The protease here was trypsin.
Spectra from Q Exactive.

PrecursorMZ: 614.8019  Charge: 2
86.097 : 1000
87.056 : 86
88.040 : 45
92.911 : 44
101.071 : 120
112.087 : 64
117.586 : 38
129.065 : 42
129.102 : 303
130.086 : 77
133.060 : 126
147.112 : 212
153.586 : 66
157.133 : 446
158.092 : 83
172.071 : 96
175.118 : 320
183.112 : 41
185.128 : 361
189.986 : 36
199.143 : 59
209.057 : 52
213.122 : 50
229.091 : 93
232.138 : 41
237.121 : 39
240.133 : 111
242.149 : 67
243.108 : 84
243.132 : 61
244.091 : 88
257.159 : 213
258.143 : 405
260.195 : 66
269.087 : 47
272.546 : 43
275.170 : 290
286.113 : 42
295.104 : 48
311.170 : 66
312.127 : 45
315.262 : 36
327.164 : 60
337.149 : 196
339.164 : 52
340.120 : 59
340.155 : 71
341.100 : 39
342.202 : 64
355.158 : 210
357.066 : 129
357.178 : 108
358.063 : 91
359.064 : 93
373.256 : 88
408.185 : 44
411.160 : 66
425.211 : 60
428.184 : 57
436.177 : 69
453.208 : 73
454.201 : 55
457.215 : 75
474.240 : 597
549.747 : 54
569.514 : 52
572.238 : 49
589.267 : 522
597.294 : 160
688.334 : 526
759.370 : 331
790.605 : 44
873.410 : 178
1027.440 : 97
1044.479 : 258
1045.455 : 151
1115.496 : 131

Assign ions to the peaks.
Imm-L/I = 86.097, Imm-N = 87.056, Imm-D = 88.040, Imm-Q = 101.071, Imm-R-NH3 = 112.087, internal AG = 129.065, a_2 = 157.133, y_1-NH3 = 158.092, internal GN = 172.071, y_1 = 175.118, b_2 = 185.128, internal NN = 229.091, b_3 = 242.149, internal AGN = 243.108, internal GNN = 286.113, b_4-NH3 = 339.164, b_5-NH3 = 453.208, y_4-NH3 = 457.215, y_4 = 474.240, y_11-NH3²⁺ = 549.747, y_5-NH3 = 572.238, y_5 = 589.267, y_6 = 688.334, y_7 = 759.370, y_8 = 873.410, y_10 = 1044.479

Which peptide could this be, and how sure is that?
IAGNNAVDNGQR, 99%

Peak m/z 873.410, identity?
That's y_8 at m/z 873.410, in other words the last 8 residues (NAVDNGQR), charge 1+.

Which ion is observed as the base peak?
Peak m/z 86.097 -> Imm-L/I: the immonium ion of leucine or isoleucine.

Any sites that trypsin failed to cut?
None were missed.